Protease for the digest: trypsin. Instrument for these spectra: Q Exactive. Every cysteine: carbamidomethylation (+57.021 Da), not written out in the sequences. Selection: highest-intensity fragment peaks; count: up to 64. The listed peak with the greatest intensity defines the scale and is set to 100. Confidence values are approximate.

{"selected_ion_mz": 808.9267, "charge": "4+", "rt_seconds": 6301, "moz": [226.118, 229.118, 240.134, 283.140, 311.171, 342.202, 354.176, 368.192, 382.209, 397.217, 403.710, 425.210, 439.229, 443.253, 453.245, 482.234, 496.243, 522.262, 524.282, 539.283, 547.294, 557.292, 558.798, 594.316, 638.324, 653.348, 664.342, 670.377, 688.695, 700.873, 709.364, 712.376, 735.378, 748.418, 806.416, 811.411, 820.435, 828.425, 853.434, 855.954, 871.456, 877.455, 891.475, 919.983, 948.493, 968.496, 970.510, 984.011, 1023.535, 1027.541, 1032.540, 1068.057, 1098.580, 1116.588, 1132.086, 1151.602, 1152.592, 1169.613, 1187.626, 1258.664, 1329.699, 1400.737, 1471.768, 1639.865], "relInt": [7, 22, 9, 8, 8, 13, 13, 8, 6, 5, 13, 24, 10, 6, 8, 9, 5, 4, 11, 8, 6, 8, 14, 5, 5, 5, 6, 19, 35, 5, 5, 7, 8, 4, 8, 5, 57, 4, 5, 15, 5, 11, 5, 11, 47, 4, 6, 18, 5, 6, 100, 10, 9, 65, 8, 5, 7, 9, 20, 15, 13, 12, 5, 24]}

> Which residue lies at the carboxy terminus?
K, lysine.

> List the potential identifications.
DLITNIGSGVGAAPAGGAAPAAAAAAPAAESKKEEK
Probability correct: 0.99

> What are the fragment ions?
y6 748.418, y7 877.455, y8 948.493, y10 1116.588, y10²⁺ 558.798, y11 1187.626, y11²⁺ 594.316, y12 1258.664, y13 1329.699, y14 1400.737, y14²⁺ 700.873, y15 1471.768, y17 1639.865, y17²⁺ 820.435, y17³⁺ 547.294, y18²⁺ 855.954, y19²⁺ 891.475, y20²⁺ 919.983, y22²⁺ 984.011, y23²⁺ 1032.540, y23³⁺ 688.695, y24²⁺ 1068.057, y24³⁺ 712.376, y26²⁺ 1132.086, b2 229.118, b3 342.202, b4 443.253, b5 557.292, b6 670.377, b9 871.456, b11 1027.541, b12 1098.580, b13 1169.613, y23-H2O²⁺ 1023.535, b5-H2O 539.283, b6-NH3 653.348, b9-H2O 853.434, b13-H2O 1151.602, b13-NH3 1152.592, int(PAG) 226.118, int(AAP) 240.134, int(PAGG) 283.140, int(AAPA) 311.171, int(PAGGA) 354.176, int(PAAAA) 382.209, int(PAAAAA) 453.245

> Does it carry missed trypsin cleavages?
2 missed: after K32 and K33.

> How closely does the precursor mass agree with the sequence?
A theoretical m/z of 808.9257 puts the error at +1.3 ppm.